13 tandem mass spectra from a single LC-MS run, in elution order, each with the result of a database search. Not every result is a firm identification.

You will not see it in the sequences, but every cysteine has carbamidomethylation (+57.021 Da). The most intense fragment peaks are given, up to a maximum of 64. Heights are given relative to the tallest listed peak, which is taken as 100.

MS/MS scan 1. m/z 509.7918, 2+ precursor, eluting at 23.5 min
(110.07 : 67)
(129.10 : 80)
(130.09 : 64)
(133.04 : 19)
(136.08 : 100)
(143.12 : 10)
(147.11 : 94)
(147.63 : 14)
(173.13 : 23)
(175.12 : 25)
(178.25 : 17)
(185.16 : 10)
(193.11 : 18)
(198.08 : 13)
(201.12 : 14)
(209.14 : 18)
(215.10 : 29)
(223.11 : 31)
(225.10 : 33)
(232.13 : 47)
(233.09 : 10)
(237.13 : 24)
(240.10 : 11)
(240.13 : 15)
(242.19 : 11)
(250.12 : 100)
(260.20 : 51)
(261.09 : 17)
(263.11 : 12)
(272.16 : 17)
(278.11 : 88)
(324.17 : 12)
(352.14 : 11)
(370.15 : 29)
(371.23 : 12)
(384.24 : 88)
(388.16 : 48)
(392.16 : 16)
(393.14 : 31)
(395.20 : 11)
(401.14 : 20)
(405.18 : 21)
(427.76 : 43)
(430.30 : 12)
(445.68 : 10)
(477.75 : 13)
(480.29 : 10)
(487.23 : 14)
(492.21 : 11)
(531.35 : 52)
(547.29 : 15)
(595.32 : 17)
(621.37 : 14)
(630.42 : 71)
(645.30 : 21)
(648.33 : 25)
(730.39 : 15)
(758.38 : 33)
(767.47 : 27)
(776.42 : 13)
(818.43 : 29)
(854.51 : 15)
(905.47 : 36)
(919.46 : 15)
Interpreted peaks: 110.07 imm H, 129.10 y1-H2O, 130.09 y1-NH3, 136.08 imm Y, 147.11 y1, 173.13 internal VT-CO, 201.12 internal VT, 209.14 internal HV-CO, 223.11 a2, 225.10 internal SH, 233.09 b2-H2O, 237.13 internal HV, 242.19 y2-H2O, 260.20 y2, 272.16 internal TGL, 324.17 internal SHV, 370.15 b3-H2O, 371.23 internal VTGL, 384.24 y7^2, 388.16 b3, 395.20 internal HVTG, 427.76 y8^2, 430.30 y4, 487.23 b4, 531.35 y5, 630.42 y6, 645.30 b6, 730.39 a7, 758.38 b7, 767.47 y7, 854.51 y8
Proposed peptides:
#1 YSHVTGLLK as its M+1 isotope (99%)

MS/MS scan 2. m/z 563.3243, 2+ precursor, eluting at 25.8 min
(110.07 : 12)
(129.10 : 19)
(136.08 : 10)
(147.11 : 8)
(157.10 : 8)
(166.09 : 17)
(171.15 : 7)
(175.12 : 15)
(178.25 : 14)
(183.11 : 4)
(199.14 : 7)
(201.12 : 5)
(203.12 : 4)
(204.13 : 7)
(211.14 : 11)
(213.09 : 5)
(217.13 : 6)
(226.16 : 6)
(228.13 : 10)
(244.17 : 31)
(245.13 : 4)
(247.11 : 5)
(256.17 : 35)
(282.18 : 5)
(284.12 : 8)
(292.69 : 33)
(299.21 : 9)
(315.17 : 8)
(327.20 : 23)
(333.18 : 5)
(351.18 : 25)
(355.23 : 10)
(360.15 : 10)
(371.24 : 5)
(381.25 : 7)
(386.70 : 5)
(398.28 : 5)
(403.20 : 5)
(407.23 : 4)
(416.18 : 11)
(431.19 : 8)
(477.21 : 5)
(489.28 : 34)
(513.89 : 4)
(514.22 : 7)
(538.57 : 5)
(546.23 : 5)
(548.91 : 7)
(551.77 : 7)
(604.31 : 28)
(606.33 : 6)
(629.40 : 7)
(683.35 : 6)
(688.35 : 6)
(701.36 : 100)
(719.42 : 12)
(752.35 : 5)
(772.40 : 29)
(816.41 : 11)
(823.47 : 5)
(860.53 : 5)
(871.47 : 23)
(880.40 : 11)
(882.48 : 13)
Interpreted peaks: 110.07 imm H, 129.10 y1-H2O, 136.08 imm Y, 147.11 y1, 226.16 y2-H2O, 244.17 y2, 407.23 y3, 606.33 b5, 719.42 b6, 860.53 y7, 882.48 b7
Proposed peptides:
#1 HQK[Acetyl]IGLYPK (40%)

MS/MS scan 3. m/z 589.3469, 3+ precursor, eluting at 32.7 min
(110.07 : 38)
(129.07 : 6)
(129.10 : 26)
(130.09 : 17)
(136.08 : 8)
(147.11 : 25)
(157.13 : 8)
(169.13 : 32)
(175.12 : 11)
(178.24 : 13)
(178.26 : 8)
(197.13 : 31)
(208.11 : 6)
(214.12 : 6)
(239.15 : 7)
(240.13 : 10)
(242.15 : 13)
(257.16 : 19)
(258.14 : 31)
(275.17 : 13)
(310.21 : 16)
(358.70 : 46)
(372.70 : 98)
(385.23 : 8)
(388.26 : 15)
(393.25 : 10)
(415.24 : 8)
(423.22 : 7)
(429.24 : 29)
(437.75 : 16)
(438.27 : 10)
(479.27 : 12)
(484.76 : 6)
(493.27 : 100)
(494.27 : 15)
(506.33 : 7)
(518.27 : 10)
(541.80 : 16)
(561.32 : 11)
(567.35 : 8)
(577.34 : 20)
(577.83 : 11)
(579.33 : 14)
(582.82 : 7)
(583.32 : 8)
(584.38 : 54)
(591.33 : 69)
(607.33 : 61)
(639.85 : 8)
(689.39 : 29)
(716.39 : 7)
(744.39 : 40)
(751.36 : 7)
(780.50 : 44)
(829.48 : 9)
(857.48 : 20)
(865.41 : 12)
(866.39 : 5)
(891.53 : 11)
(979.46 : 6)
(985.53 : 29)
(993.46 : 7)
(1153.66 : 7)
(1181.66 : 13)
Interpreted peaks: 110.07 imm H, 129.10 y1-H2O, 130.09 y1-NH3, 147.11 y1, 169.13 internal PV-CO, 197.13 internal PV, 242.15 internal LQ, 257.16 y2-H2O, 258.14 y2-NH3, 275.17 y2, 310.21 internal PVI, 372.70 b6^2, 388.26 y3, 393.25 internal PVPV, 429.24 b7^2, 438.27 internal LQPV, 484.76 b8-NH3^2, 493.27 b8^2, 506.33 internal PVPVI, 541.80 b9^2, 567.35 y5-NH3, 579.33 a5, 582.82 b10-NH3^2, 584.38 y5, 591.33 b10^2, 607.33 b5, 639.85 b11^2, 689.39 b12^2, 716.39 a6, 744.39 b6, 780.50 y7, 829.48 a7, 857.48 b7, 891.53 y8-NH3, 985.53 b8, 1153.66 a10, 1181.66 b10
Proposed peptides:
#1 RHEALHLQPVPVIQK as its M+1 isotope (99%)

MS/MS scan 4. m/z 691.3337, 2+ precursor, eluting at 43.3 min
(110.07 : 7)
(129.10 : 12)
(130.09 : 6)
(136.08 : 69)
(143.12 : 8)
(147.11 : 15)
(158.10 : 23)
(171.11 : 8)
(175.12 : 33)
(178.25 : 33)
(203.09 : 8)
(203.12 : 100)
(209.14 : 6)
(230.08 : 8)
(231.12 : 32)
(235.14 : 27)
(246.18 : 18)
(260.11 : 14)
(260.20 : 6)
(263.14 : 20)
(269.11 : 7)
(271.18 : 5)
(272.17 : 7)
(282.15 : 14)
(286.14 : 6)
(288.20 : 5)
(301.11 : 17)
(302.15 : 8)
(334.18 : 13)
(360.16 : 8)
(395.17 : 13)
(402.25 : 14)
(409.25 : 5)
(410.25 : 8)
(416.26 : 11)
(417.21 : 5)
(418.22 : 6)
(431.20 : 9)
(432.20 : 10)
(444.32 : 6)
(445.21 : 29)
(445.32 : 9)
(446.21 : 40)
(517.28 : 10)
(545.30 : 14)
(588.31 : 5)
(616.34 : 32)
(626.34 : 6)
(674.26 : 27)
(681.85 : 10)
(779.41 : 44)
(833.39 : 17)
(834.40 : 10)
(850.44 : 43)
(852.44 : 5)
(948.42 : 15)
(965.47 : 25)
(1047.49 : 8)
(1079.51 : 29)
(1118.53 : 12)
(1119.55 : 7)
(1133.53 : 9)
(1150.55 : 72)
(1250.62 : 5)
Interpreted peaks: 136.08 imm Y, 143.12 internal VA-CO, 171.11 internal VA, 175.12 y1, 203.12 a2, 230.08 internal ND, 231.12 b2, 271.18 y2-NH3, 288.20 y2, 301.11 internal AND, 302.15 b3, 416.26 y3, 417.21 y7-NH3^2, 616.34 y5, 779.41 y6, 850.44 y7, 965.47 y8, 1079.51 y9, 1133.53 y10-NH3, 1150.55 y10
Proposed peptides:
#1 MVANDAYAEQLR as its M+1 isotope (99%)

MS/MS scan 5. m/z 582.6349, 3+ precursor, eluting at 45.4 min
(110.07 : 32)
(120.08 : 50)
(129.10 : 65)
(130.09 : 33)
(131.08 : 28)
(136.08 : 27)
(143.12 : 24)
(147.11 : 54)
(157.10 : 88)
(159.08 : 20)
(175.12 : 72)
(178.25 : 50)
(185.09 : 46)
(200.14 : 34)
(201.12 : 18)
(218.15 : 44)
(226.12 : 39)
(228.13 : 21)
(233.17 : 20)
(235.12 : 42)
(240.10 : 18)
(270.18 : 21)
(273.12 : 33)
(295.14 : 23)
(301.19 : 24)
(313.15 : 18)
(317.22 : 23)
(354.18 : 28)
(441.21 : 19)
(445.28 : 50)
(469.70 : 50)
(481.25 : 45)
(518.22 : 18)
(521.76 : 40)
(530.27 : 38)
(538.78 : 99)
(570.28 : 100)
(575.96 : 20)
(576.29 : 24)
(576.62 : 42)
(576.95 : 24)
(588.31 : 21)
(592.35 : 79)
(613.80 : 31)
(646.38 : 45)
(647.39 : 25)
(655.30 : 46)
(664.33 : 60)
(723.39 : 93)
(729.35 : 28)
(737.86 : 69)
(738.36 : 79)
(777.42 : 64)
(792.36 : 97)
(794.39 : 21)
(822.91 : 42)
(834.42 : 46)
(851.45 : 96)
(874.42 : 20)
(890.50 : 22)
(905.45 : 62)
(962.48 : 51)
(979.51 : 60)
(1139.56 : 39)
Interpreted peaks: 110.07 imm H, 120.08 imm F, 129.10 a2, 136.08 imm Y, 157.10 b2, 175.12 y1, 270.18 b3, 521.76 y8^2, 570.28 y9^2, 575.96 p-H2O^3, 576.29 p-NH3^3, 576.62 p-NH3^3 13C, 613.80 y10^2, 655.30 y5, 664.33 y11^2, 729.35 y12-NH3^2, 737.86 y12^2, 738.36 y12^2 13C, 792.36 y6, 822.91 y14^2, 905.45 y7, 1139.56 y9
Proposed peptides:
#1 VGLFTSPHLHSYTER as its M+2 isotope (99%)

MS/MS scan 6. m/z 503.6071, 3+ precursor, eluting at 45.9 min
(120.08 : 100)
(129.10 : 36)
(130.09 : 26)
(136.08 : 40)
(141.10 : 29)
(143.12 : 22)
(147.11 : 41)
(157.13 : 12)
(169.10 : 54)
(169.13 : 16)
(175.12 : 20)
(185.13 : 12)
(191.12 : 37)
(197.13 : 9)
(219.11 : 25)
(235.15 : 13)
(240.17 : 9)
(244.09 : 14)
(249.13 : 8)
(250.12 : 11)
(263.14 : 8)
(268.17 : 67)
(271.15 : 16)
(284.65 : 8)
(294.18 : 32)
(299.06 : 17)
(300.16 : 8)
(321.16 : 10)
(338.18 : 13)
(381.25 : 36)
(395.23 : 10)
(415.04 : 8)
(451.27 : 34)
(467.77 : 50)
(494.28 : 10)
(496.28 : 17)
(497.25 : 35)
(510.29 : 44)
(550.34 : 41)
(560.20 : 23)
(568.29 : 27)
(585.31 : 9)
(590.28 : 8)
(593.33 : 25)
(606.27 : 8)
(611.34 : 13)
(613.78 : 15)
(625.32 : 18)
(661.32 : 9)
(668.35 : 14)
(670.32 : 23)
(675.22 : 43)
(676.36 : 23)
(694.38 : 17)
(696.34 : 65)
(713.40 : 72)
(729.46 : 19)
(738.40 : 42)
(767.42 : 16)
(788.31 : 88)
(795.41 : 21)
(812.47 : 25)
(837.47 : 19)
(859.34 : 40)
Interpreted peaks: 136.08 imm Y, 175.12 y1, 249.13 b4^2, 271.15 b2, 284.65 b5^2, 321.16 y2-NH3, 338.18 y2, 451.27 y3, 497.25 b4, 550.34 y4, 568.29 b5, 668.35 a6, 696.34 b6, 713.40 y5, 767.42 a7, 795.41 b7, 812.47 y6
Proposed peptides:
#1 RNPEAQVYVLYR as its M+1 isotope (99%)

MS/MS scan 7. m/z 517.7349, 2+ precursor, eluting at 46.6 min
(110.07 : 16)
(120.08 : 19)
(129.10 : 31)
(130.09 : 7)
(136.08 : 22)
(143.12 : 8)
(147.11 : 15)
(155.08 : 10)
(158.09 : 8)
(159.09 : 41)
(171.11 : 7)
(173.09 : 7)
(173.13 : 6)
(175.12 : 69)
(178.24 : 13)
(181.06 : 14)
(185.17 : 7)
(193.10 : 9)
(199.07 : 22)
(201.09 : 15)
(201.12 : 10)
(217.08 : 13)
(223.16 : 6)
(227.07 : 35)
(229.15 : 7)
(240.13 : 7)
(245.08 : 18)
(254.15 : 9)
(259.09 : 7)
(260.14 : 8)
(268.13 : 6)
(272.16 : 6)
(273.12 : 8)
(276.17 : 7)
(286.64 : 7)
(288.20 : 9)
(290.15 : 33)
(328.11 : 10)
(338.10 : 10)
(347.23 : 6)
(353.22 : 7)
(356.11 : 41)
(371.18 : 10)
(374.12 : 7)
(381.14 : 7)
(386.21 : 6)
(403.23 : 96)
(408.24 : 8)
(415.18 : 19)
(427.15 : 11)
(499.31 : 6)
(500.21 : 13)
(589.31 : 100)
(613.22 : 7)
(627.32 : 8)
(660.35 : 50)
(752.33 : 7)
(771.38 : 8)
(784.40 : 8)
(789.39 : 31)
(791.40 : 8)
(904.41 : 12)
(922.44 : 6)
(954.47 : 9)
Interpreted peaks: 158.09 y1-NH3, 159.09 imm W, 173.09 internal EA-CO, 175.12 y1, 201.09 internal EA, 217.08 a2, 227.07 b2-H2O, 245.08 b2, 273.12 y2-NH3, 286.64 y4-NH3^2, 290.15 y2, 356.11 b3-H2O, 374.12 b3, 386.21 y3-NH3, 403.23 y3, 427.15 b4-H2O, 589.31 y4, 613.22 b5-H2O, 660.35 y5, 771.38 y6-H2O, 789.39 y6, 904.41 y7
Proposed peptides:
#1 EDEAWLDR as its M+1 isotope (99%)

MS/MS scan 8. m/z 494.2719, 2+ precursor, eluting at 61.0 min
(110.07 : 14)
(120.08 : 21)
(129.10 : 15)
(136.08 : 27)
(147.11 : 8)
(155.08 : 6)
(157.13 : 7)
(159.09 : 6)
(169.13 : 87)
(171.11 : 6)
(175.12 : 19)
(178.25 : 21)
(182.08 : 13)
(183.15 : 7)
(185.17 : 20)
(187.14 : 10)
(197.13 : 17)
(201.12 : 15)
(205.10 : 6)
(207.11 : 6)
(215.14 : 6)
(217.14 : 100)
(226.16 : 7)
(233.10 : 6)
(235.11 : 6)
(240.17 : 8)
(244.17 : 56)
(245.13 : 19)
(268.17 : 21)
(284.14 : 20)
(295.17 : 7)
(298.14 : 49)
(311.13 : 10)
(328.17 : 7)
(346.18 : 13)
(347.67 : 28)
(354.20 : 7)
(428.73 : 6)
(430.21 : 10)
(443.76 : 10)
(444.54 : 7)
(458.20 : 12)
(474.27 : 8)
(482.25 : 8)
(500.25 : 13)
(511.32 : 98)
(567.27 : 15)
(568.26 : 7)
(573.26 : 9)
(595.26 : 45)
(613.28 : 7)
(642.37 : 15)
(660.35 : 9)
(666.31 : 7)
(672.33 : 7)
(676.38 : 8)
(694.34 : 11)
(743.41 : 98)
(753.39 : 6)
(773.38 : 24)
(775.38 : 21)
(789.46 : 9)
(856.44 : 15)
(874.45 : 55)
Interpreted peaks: 129.10 y1-H2O, 147.11 y1, 217.14 a2, 226.16 y2-H2O, 244.17 y2, 245.13 b2, 268.17 internal PGL, 328.17 b3-H2O, 346.18 b3, 428.73 y8-H2O^2, 511.32 y5, 613.28 b6-H2O, 642.37 y6, 743.41 y7, 856.44 y8-H2O, 874.45 y8
Proposed peptides:
#1 IMTMPGLPK (99%)

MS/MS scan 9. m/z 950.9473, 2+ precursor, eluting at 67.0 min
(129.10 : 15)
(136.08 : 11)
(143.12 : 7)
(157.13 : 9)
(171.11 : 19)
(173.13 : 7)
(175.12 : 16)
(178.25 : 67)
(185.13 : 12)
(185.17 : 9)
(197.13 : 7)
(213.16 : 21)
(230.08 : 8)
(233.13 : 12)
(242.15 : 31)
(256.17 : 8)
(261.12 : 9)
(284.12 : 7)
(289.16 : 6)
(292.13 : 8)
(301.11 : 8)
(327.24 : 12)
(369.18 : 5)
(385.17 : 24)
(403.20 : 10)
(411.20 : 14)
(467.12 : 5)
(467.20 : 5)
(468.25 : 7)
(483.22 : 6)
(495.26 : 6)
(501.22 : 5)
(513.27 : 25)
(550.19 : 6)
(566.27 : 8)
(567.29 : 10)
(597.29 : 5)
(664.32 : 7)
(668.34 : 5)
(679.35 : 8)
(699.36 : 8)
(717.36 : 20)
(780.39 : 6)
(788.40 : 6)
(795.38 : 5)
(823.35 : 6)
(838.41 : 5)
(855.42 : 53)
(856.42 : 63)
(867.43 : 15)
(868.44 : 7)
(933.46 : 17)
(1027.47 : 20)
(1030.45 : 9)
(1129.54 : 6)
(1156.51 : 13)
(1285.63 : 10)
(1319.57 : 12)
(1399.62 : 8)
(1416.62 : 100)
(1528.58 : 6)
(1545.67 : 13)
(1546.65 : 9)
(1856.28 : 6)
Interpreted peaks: 136.08 imm Y, 143.12 a2, 171.11 b2, 175.12 y1, 242.15 b3, 256.17 internal AAL, 289.16 y3, 403.20 y4, 550.19 internal PYEC, 566.27 y5, 679.35 y6, 855.42 b8-H2O, 856.42 b8-H2O 13C, 867.43 y8, 1027.47 y9, 1156.51 y10, 1319.57 y11, 1416.62 y12, 1545.67 y13
Proposed peptides:
#1 VAALEPYECSTLYNGGR as its M+1 isotope (99%)

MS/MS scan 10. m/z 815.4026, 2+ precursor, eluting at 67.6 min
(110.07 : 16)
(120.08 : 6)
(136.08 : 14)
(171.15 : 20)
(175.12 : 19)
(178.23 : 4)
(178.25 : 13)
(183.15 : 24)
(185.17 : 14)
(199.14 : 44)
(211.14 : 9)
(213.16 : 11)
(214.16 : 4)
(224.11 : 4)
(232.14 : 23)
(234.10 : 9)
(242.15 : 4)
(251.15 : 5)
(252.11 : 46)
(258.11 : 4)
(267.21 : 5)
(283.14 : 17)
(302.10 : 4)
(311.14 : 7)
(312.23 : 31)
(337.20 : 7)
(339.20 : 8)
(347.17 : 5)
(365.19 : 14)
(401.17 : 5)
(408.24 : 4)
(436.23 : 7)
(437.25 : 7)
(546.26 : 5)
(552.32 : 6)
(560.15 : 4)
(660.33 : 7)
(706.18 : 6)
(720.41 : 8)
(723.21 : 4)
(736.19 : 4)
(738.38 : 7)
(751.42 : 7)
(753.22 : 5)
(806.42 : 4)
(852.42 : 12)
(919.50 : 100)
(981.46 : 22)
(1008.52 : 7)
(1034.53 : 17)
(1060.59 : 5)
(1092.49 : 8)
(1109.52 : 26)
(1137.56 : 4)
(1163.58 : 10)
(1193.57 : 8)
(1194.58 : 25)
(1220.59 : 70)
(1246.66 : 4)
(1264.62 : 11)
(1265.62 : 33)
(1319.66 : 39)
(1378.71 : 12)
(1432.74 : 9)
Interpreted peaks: 110.07 imm H, 120.08 imm F, 175.12 y1, 224.11 a3, 232.14 y2, 234.10 b3-H2O, 252.11 b3, 337.20 a4, 347.17 y3, 365.19 b4, 408.24 a5, 436.23 b5, 720.41 y6, 1193.57 y11, 1194.58 y11 13C, 1264.62 y12, 1265.62 y12 13C
Proposed peptides:
#1 GGHLAGEATDILFDGR as its M+1 isotope (80%)

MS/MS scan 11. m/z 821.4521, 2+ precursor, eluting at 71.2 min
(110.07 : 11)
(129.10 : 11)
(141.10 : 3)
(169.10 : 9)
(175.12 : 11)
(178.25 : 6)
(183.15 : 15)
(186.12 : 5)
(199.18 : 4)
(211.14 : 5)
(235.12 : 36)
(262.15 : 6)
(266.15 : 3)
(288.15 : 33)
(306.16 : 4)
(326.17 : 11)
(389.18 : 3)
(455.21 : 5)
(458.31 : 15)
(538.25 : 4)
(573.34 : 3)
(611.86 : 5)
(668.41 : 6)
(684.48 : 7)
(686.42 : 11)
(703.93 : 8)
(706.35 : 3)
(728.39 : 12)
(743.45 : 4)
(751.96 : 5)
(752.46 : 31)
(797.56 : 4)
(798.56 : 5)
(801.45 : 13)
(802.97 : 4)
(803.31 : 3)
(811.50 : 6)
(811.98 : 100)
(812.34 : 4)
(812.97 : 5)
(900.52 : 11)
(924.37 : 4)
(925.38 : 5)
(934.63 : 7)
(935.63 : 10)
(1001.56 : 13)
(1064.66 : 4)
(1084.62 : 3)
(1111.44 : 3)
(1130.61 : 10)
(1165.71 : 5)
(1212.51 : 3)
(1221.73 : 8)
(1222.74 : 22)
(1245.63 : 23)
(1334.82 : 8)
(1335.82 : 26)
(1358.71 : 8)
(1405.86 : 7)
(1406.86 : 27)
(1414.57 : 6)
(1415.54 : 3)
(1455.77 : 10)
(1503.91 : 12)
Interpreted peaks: 169.10 b2-NH3, 175.12 y1, 186.12 b2, 266.15 b3-NH3, 326.17 internal PLD, 455.21 internal PLDE, 458.31 y4, 573.34 y5, 668.41 y6-H2O, 686.42 y6, 728.39 y13^2, 801.45 y7, 900.52 y8, 1001.56 y9, 1130.61 y10, 1245.63 y11, 1358.71 y12, 1455.77 y13
Proposed peptides:
#1 GKPLDETVDLDVLAR as its M+1 isotope (99%)

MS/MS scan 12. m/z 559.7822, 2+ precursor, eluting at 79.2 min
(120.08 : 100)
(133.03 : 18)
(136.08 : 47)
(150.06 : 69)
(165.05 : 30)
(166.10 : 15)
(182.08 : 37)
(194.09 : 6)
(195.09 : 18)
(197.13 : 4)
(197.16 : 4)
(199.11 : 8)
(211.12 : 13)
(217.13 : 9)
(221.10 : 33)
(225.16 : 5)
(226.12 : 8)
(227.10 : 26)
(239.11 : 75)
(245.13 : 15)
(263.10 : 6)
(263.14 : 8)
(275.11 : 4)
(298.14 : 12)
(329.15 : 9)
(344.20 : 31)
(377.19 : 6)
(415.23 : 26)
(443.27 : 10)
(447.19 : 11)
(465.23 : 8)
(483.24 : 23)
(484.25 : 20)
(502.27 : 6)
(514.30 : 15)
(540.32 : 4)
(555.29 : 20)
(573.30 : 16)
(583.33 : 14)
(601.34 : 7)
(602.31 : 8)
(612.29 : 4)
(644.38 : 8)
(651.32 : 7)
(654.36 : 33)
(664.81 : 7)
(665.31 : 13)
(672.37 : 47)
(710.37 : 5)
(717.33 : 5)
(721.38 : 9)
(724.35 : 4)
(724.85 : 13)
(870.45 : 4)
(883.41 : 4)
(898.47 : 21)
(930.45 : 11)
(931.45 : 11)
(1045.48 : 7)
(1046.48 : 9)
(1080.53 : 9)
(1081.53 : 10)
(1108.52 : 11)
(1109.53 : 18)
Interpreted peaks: 120.08 imm F, 150.06 y1, 197.13 b2, 221.10 y2, 298.14 internal APE, 344.20 b3, 443.27 b4, 447.19 y4, 502.27 internal PFVAS, 514.30 b5, 573.30 internal PFVASA, 583.33 b6-H2O, 601.34 b6, 644.38 a7, 654.36 b7-H2O, 672.37 b7, 898.47 b9
Proposed peptides:
#1 VPFVASAPEAM (99%)

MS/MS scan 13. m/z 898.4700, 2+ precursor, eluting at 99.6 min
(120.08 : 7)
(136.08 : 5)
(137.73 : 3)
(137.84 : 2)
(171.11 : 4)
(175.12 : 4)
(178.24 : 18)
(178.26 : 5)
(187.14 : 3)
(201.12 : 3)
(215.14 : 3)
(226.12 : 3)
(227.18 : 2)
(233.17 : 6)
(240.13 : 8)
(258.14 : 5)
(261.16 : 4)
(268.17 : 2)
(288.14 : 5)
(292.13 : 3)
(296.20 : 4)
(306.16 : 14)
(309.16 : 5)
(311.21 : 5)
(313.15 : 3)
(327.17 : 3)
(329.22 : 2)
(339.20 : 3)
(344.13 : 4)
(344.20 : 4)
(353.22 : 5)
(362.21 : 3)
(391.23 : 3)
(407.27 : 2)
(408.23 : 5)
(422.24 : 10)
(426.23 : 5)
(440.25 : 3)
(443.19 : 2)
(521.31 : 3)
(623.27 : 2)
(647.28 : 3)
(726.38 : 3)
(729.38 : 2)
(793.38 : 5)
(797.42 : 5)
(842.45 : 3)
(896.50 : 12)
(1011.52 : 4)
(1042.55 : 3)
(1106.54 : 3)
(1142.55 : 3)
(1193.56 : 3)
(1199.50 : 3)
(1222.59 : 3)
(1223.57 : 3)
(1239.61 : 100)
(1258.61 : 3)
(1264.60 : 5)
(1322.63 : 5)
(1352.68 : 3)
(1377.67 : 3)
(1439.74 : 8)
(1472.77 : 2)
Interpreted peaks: 171.11 b2, 175.12 y1, 201.12 internal SI, 240.13 b3-H2O, 258.14 b3, 339.20 b4-H2O, 344.13 internal PMD, 426.23 b5-H2O, 443.19 internal PMDV, 726.38 y7, 797.42 y8, 896.50 y9, 1011.52 y10, 1142.55 y11, 1222.59 y12-NH3, 1239.61 y12, 1352.68 y13, 1439.74 y14
Proposed peptides:
#1 LGSVSIPMDVAAQVVN[Ammonia-loss]GR (55%)
#2 LGSVSIPMDVAAQ[Ammonia-loss]VVNGR (15%)
The peaks do not settle the modification site.

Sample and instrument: The sample derives from Moorella thermoacetica ATCC 39073. The sample: strain: ATCC 39073. Digested with trypsin. Mass spectrometer: Orbitrap Fusion Lumos. Fragmentation method: HCD.